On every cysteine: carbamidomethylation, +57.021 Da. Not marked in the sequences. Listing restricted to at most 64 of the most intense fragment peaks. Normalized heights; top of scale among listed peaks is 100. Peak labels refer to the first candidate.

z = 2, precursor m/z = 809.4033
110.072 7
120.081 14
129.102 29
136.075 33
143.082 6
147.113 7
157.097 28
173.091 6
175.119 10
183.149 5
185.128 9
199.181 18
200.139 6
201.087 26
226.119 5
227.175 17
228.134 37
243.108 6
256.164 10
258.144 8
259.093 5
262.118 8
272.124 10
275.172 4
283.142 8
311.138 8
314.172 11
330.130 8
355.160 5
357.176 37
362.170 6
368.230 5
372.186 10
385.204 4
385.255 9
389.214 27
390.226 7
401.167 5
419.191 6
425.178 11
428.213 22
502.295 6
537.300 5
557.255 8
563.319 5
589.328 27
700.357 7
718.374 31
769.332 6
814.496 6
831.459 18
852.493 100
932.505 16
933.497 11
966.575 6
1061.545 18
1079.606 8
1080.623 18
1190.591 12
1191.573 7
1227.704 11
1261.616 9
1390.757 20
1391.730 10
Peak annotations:
- 147.113: y(1)
- 275.172: y(2)
- 389.214: y(3)
- 502.295: y(4)
- 589.328: y(5)
- 718.374: y(6)
- 831.459: y(7)
- 932.505: y(8)
- 1061.545: y(9)
- 1190.591: y(10)
- 1261.616: y(11)
- 157.097: b(1)
- 228.134: b(2)
- 357.176: b(3)
- 428.213: b(4)
- 557.255: b(5)
- 258.144: y(2)-NH3
- 372.186: y(3)-NH3
- 700.357: y(6)-H2O
- 769.332: b(7)-H2O
- 129.102: a(1)
- 200.139: a(2)
- 173.091: int AE-CO
- 201.087: int AE
- 243.108: int NQ
- 259.093: int EE
- 272.124: int AEA
- 330.130: int EAE
- 401.167: int AEAE
Sequence: [Carbamyl]-LAEAEETIESLNQK - 0.90
Monoisotopic mass: 1616.7893 Da; Precursor error: +1.7 ppm; Matched intensity: 51%; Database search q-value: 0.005; Taxon: Apis mellifera; Measured neutral mass: 1616.792 Da; Stretches of unproven order: none

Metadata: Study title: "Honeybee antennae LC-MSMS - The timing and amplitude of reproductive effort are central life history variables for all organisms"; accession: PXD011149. organism=Apis mellifera. The proteins underwent trypsin digestion. MS instrument: Q Exactive.